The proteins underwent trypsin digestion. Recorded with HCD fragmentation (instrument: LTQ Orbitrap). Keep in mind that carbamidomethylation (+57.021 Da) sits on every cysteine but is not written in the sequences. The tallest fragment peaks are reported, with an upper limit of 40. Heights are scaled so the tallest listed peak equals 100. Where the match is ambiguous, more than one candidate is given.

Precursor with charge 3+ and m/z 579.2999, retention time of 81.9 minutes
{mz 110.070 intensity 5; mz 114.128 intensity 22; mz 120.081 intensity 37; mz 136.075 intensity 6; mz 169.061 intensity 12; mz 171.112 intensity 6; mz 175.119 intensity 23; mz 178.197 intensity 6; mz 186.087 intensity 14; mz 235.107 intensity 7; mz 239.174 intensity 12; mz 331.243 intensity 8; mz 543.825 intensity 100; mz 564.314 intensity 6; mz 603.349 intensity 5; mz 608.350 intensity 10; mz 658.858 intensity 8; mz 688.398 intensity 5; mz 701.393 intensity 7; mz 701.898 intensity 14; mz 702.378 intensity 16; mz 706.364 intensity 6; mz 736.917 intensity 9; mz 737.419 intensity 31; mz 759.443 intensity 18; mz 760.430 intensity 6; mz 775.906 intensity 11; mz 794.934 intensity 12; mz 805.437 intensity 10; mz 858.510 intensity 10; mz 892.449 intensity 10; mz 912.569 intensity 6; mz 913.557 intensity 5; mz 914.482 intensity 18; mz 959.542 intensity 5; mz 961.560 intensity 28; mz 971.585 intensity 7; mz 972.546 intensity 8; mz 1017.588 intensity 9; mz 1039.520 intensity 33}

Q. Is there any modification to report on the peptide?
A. Modified: yes (dimethylation on K14).

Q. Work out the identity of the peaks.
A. 120.081 (imm F); 169.061 (b(2)-NH3); 175.119 (y(1)); 186.087 (b(2)); 331.243 (y(2)); 658.858 (y(11)++); 688.398 (y(5)); 702.378 (y(12)++); 759.443 (y(6)); 775.906 (y(13)++); 858.510 (y(7)); 971.585 (y(8))

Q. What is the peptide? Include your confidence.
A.
1. GQFSTDELVAEVEK[+28.0313]R - 90%